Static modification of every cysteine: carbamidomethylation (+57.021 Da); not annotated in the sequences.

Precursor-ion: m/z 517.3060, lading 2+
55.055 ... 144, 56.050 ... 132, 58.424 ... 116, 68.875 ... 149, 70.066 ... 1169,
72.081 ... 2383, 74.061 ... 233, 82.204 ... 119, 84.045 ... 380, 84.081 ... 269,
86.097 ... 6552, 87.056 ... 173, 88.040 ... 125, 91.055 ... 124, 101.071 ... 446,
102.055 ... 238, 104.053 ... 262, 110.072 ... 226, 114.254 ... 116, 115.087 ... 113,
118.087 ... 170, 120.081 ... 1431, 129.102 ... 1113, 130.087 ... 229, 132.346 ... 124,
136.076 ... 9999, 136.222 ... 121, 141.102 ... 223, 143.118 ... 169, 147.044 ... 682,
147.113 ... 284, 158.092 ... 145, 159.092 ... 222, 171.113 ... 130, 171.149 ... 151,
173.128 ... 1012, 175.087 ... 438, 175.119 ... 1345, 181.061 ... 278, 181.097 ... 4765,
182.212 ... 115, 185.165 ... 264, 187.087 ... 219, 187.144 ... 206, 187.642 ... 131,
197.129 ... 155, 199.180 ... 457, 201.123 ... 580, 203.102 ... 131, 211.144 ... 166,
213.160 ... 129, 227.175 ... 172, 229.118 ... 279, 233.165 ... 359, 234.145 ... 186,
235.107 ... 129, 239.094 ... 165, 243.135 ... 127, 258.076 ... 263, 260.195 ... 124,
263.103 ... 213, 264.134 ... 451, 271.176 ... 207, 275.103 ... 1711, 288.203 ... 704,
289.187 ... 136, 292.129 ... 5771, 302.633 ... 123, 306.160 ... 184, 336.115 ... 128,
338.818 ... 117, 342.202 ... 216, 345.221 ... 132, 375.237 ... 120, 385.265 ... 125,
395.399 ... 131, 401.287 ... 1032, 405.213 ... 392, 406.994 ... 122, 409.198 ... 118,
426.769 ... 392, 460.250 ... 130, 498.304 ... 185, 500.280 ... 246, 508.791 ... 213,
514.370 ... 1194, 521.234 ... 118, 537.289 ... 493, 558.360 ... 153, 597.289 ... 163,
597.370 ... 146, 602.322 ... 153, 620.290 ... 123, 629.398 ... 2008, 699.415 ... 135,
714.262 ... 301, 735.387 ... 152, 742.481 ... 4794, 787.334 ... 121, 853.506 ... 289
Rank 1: YQLDLLLR
Chance of being right: 99%
Monoisotopic mass: 1032.5968 Da
Precursor mass error: +0.6 ppm
Cleavages seen: 6 of 7
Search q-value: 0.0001
From protein: 4-aminobutyrate transaminase (CNAG_02852, J9VQ60)
Protein positions: 224-231
Organism: Cryptococcus neoformans
Neutral mass: 1032.597 Da
Order taken from the database: Y1-Q2
Peak annotations:
| m/z | ion |
|---|---|
| 175.119 | y1 +R |
| 288.203 | y2 +L |
| 401.287 | y3 +L |
| 514.370 | y4 +L |
| 629.398 | y5 +D |
| 742.481 | y6 +L |
| 292.129 | b2 +YQ |
| 405.213 | b3 +L |
| 158.092 | y1-NH3 |
| 271.176 | y2-NH3 |
| 853.506 | y7-NH3 |
| 426.769 | y7-H2O++ |
| 275.103 | b2-NH3 |
| 264.134 | a2 |
| 508.791 | parent-NH3++ |
| 199.180 | int LL-CO |
| 201.123 | int LD-CO |
| 227.175 | int LL |
| 229.118 | int LD |
| 342.202 | int LDL |
| 84.045 | imm Q-NH3 |
| 86.097 | imm L/I |
| 88.040 | imm D |
| 101.071 | imm Q |
| 136.076 | imm Y |

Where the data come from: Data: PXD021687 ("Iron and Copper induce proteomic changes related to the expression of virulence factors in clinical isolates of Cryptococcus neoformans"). Sample origin: Cryptococcus neoformans VNI. The sample was digested using trypsin. Spectra from Q Exactive HF.